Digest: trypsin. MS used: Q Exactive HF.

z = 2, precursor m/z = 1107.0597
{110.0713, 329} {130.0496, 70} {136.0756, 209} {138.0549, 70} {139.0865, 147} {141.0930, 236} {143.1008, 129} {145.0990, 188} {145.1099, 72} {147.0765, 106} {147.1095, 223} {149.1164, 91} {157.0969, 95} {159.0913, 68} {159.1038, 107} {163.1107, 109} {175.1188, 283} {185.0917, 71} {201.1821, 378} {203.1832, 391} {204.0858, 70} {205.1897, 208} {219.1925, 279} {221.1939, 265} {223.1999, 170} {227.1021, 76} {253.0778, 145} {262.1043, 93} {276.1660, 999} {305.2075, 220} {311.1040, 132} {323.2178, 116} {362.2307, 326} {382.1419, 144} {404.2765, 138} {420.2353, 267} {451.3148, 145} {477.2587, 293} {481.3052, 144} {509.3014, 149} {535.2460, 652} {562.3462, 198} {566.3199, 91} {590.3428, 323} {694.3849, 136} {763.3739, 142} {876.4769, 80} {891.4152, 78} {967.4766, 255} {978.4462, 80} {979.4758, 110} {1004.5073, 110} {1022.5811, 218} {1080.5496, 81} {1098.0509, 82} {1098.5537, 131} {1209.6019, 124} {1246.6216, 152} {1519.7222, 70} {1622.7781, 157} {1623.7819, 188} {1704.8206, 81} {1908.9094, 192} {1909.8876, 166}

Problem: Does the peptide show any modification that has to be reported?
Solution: Yes, the peptide bears an iTRAQ 8-plex tag on the N-terminus.

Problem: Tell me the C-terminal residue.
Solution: Arginine, written R.

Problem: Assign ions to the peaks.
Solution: 175.1188 (y1 +R), 276.1660 (y2 +T), 535.2460 (y5 +GSD), 891.4152 (y8 +QLD), 1004.5073 (y9 +I), 1246.6216 (y11 +IE), 1519.7222 (y14 +SAD), 362.2307 (b1 +(itraq8)-G), 509.3014 (b2 +F), 566.3199 (b3 +G), 694.3849 (b4 +Q), 967.4766 (b7 +SAD), 1209.6019 (b9 +IE), 481.3052 (a2), 1098.0509 (p-H2O++), 1098.5537 (p-H2O++ iso1)

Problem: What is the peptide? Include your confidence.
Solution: (itraq8)-GFGQSADIEIQLDGSDTR
Certainty: firm, 99%